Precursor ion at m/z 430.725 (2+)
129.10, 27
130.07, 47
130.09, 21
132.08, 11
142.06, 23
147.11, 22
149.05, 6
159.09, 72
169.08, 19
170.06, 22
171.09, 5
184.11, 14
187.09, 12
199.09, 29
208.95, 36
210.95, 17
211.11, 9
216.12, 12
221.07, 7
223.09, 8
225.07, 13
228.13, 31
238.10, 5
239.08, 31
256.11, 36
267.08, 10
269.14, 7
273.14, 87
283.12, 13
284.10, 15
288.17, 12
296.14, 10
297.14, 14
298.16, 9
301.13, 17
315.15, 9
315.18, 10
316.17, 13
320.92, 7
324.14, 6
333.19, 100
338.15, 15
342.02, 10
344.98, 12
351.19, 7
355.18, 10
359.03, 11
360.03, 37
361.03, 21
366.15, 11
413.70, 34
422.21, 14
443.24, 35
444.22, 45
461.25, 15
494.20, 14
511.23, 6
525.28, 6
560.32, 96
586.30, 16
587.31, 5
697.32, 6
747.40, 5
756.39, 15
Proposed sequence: NWVQWK (prob. 95%)
Mods: none
Elemental formula: C42H57N11O9
Monoisotopic mass: 859.4341 Da
Cleavages seen: 4 of 5
Protein match: Zinc finger MYM-type protein 4 (ZMYM4, Q5VZL5)
Protein's organism: Homo sapiens
Fragment matches:
129.10, 27 = y1-H2O
130.07, 47 = ?
130.09, 21 = y1-NH3
132.08, 11 = ?
142.06, 23 = ?
147.11, 22 = y1
149.05, 6 = ?
159.09, 72 = imm W
169.08, 19 = ?
170.06, 22 = ?
171.09, 5 = ?
184.11, 14 = ?
187.09, 12 = ?
199.09, 29 = ?
208.95, 36 = ?
210.95, 17 = ?
211.11, 9 = ?
216.12, 12 = ?
221.07, 7 = ?
223.09, 8 = ?
225.07, 13 = ?
228.13, 31 = int VQ
238.10, 5 = ?
239.08, 31 = ?
256.11, 36 = ?
267.08, 10 = ?
269.14, 7 = ?
273.14, 87 = a2
283.12, 13 = b2-H2O
284.10, 15 = b2-NH3
288.17, 12 = ?
296.14, 10 = ?
297.14, 14 = ?
298.16, 9 = ?
301.13, 17 = b2
315.15, 9 = int QW
315.18, 10 = y2-H2O
316.17, 13 = y2-NH3
320.92, 7 = ?
324.14, 6 = ?
333.19, 100 = y2
338.15, 15 = ?
342.02, 10 = ?
344.98, 12 = ?
351.19, 7 = ?
355.18, 10 = ?
359.03, 11 = ?
360.03, 37 = ?
361.03, 21 = ?
366.15, 11 = ?
413.70, 34 = ?
422.21, 14 = prec-NH3++
443.24, 35 = y3-H2O
444.22, 45 = y3-NH3
461.25, 15 = y3
494.20, 14 = ?
511.23, 6 = b4-NH3
525.28, 6 = ?
560.32, 96 = y4
586.30, 16 = ?
587.31, 5 = ?
697.32, 6 = ?
747.40, 5 = ?
756.39, 15 = ?

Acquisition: The sample originates from Homo sapiens. Protein digestion was performed with trypsin. Fragmentation technique: HCD.